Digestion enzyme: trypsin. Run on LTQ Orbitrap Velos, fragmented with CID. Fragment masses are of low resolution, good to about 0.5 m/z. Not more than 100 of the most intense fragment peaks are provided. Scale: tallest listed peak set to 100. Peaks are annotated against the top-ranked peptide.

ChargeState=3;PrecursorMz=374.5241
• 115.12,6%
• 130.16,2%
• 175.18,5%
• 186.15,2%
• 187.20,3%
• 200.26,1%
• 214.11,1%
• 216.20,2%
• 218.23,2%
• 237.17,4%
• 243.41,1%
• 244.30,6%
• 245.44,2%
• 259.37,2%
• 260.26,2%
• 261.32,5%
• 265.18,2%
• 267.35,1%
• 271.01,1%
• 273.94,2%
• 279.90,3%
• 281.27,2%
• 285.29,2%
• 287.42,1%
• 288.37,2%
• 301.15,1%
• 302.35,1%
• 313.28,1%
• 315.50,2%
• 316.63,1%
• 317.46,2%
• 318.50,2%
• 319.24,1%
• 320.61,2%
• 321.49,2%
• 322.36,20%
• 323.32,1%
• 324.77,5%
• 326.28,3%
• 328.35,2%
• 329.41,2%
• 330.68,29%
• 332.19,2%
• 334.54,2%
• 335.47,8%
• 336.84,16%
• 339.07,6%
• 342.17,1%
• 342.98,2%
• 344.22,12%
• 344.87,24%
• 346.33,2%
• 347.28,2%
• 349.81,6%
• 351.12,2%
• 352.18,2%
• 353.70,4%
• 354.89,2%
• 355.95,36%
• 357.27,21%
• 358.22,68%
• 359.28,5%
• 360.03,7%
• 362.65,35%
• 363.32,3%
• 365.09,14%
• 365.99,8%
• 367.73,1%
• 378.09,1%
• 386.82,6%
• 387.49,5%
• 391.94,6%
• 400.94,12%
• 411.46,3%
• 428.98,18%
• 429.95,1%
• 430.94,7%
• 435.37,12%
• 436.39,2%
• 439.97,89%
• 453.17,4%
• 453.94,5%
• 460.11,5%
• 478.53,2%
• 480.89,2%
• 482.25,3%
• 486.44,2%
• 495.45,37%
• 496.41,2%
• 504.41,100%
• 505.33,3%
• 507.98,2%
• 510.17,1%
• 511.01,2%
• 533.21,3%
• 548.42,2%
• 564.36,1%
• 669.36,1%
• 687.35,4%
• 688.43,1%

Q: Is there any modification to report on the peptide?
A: No modification to report.

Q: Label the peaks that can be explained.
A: y1+ +R = 175.18 | y2+ +F = 322.36 | y3+ +L = 435.37 | y7++ = 439.97 | y8++ +E = 504.41 | y8+++ = 336.84 | y9+++ +G = 355.95 | b2+ +GG = 115.12 | b3+ +E = 244.30 | b7+ = 687.35 | b7++ = 344.22 | b8++ +L = 400.94 | y8-H2O++ = 495.45 | y3+ iso1 = 436.39 | b7+ iso1 = 688.43

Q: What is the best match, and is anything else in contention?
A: GGEGKEELFR
Match confidence: secure, 99%

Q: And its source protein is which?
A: Alcohol dehydrogenase 1 (ADH1, P00330, Saccharomyces cerevisiae), residues 203 to 212.

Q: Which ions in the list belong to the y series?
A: y1, y2, y3, y7, y8 and y9.

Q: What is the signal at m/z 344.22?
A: Identity of m/z 344.22: b7++ - the first 7 residues (GGEGKEE), charge 2+.